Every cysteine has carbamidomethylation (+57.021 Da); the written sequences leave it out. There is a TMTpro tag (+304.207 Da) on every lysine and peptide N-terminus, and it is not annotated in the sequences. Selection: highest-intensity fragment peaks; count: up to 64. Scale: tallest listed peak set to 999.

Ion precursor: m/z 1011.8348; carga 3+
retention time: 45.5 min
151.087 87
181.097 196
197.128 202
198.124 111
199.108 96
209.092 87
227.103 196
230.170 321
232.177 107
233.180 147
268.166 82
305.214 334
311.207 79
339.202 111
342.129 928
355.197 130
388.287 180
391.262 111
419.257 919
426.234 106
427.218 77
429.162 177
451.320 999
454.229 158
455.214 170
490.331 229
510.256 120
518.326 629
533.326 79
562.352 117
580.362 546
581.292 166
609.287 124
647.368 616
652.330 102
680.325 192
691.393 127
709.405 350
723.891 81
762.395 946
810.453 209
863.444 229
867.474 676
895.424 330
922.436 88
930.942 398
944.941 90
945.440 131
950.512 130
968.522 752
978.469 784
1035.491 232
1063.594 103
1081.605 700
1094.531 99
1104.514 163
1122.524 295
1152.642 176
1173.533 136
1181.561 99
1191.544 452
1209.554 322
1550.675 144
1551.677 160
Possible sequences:
1. NVEDTDGSSPEDLM(ox)AALTGTEEK 90%
Calculated mass: 3032.4629 Da
Share of listed intensity explained: 76%
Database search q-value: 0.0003
Order not shown by the fragments: P10-D12, L13-A15
Peak labels: 199.11 is int. PE-CO, 209.09 is int. PE-H2O, 227.10 is int. PE, 305.21 is whole tag, 342.13 is int. PED, 391.26 is a1, 419.26 is b1, 429.16 is int. SPED, 451.32 is y1, 455.21 is int. PEDL, 490.33 is a2, 518.33 is b2, 562.35 is y2-H2O, 580.36 is y2, 647.37 is b3, 691.39 is y3-H2O, 709.41 is y3, 762.40 is b4, 810.45 is y4, 863.44 is b5, 867.47 is y5, 950.51 is y6-H2O, 968.52 is y6, 978.47 is b6, 1035.49 is b7, 1063.59 is y7-H2O, 1081.61 is y7, 1094.53 is a8, 1104.51 is b8-H2O, 1122.52 is b8, 1152.64 is y8, 1181.56 is a9, 1191.54 is b9-H2O, 1209.55 is b9, 1550.68 is b12, 1551.68 is b12+i

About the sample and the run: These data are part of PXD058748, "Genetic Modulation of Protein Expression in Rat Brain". The sample material stems from Rattus norvegicus. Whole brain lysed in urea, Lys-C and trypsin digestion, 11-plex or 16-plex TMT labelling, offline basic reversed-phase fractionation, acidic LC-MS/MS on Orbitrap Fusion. Experimental condition: material: whole brain. Protease for the digest: trypsin. How were the spectra acquired? On Orbitrap Fusion, using HCD.